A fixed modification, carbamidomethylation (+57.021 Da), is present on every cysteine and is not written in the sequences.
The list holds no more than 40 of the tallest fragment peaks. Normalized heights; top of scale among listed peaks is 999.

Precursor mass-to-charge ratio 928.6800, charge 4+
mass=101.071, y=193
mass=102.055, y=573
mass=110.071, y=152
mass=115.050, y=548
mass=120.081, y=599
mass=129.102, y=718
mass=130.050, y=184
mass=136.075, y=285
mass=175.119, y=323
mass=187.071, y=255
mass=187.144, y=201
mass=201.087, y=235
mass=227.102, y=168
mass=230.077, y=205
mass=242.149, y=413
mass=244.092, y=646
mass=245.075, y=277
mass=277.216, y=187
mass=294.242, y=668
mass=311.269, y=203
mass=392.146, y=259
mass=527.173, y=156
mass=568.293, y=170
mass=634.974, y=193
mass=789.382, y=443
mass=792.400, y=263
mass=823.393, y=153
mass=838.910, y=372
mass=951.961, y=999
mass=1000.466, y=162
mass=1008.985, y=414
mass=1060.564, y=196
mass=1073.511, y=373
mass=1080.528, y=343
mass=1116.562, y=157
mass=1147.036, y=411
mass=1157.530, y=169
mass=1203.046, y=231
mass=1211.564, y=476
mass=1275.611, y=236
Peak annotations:
101.07,Q immonium
102.06,E immonium
110.07,H immonium
115.05,b2
120.08,F immonium
175.12,y1
187.07,int GE
201.09,int EA
227.10,int PE
244.09,b3
245.08,int DE
392.15,int DEF
527.17,b6-H2O
568.29,y4
634.97,y15+++
789.38,y12++
838.91,y13++
951.96,y15++
1000.47,y16-NH3++
1008.99,y16++
1073.51,y17++
1080.53,y8
1147.04,y18++
1203.05,y19-NH3++
1211.56,y19++
1275.61,y20++
ID: GGEADN(deam)LDEFLKEFENPEVPREDQQQQHQQR (confidence 0.65) / GGEADNLDEFLKEFENPEVPREDQQQQHQQR picked at isotope +1 (confidence 0.20)
Source protein: Double-strand-break repair protein rad21 homolog (RAD21, O60216) | Location: 407-437 | Species: Homo sapiens

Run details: organism=Homo sapiens. The sample: material: peripheral blood mononuclear cells; treatment: untreated control; extract: nuclear proteins; method: Q Exactive LC-MS/MS. Enzyme: trypsin. Method used for fragmentation: HCD.